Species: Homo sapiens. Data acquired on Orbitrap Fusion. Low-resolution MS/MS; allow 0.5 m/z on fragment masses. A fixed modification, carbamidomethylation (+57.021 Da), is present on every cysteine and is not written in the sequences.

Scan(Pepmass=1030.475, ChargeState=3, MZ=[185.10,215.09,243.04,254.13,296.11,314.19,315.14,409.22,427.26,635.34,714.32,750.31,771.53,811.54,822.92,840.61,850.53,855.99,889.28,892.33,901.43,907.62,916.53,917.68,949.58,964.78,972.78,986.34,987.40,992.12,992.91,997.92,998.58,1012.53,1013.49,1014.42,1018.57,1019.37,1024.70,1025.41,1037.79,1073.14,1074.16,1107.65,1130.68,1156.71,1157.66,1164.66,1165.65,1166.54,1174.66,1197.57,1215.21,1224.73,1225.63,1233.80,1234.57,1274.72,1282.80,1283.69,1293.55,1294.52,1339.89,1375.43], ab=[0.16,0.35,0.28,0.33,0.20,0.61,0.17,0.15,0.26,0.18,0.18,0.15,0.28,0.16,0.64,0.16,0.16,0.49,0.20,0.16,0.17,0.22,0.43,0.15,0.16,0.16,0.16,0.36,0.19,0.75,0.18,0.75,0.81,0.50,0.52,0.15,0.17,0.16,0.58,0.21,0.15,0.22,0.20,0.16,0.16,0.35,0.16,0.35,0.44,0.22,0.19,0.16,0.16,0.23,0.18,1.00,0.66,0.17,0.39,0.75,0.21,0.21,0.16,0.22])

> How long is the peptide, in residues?
It contains 25 residues.

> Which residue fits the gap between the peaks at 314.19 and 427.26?
The gap comes to 113.07. The residue that fits is leucine or isoleucine (L/I), residue mass 113.08.

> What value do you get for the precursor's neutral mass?
Mass (neutral) 3088.403 Da, computed as (m/z − 1.00728) × 3.

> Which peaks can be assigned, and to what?
m/z 254.13: y2+ +VK[Label:13C(6)15N(2)]
m/z 771.53: y6+
m/z 907.62: y7+ +K[Label:13C(6)15N(2)]
m/z 1164.66: y9+ +EQ
m/z 1293.55: y10+ +E
m/z 840.61: y13++ +QEE
m/z 1037.79: y16++ +EK[Label:13C(6)15N(2)]E
m/z 1073.14: y17++ +A
m/z 1130.68: y18++ +D
m/z 1282.80: y20++ +HS[Phospho]
m/z 243.04: b2+ +EI
m/z 314.19: b3+ +A
m/z 427.26: b4+ +I
m/z 1018.57: y8-NH3+
m/z 1233.80: y20-H3PO4++
m/z 1339.89: y22-H3PO4++
m/z 1375.43: y23-H3PO4++
m/z 296.11: b3-H2O+
m/z 409.22: b4-H2O+
m/z 1215.21: b20-H2O++
m/z 215.09: a2+
m/z 997.92: precursor-H3PO4+++
m/z 1024.70: precursor-H2O+++
m/z 1294.52: y10+ isotope

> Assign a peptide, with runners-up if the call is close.
1. EIAIVHS[Phospho]DAEK[Label:13C(6)15N(2)]EQEEEEQK[Label:13C(6)15N(2)]QEMEVK[Label:13C(6)15N(2)], probability 0.99

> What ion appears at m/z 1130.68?
The peak at m/z 1130.68 comes from y18++, that is, the last 18 residues (DAEKEQEEEEQKQEMEVK), charge 2+.

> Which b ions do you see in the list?
b2, b3 and b4.